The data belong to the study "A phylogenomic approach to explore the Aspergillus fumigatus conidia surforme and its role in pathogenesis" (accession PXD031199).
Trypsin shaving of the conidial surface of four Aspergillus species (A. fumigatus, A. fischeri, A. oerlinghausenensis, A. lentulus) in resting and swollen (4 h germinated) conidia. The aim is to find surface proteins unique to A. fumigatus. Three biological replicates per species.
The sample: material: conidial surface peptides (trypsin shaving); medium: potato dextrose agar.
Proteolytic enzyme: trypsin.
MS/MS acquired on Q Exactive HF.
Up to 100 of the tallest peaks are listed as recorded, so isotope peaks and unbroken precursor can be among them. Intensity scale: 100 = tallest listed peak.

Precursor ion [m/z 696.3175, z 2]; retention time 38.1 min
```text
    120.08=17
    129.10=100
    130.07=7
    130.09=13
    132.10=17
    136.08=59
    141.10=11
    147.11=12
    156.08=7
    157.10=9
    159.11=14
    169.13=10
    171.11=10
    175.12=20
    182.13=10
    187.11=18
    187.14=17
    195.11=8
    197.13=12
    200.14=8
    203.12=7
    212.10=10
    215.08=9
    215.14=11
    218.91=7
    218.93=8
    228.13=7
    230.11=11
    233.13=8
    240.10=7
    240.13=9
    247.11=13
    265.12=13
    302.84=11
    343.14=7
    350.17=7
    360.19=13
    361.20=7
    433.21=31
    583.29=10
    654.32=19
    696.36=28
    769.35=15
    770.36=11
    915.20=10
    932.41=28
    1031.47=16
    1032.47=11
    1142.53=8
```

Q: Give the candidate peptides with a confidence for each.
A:
1. MTQVYDASYTGR	almost certain, 99%

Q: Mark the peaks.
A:
136.08  Y immonium
175.12  y1
215.08  b2-H2O
343.14  b3-H2O
583.29  y5
654.32  y6
769.35  y7
770.36  y7 iso1
932.41  y8
1031.47  y9
1032.47  y9 iso1
1142.53  y10-NH3

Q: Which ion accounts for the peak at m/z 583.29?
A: Assignment for m/z 583.29: y5, i.e. the last 5 residues (SYTGR), charge 1+.

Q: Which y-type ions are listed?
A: y1, y5, y6, y7, y8 and y9.

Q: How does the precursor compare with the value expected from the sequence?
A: Theoretical m/z = 696.3166, thus error = +1.2 ppm.

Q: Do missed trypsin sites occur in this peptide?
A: None.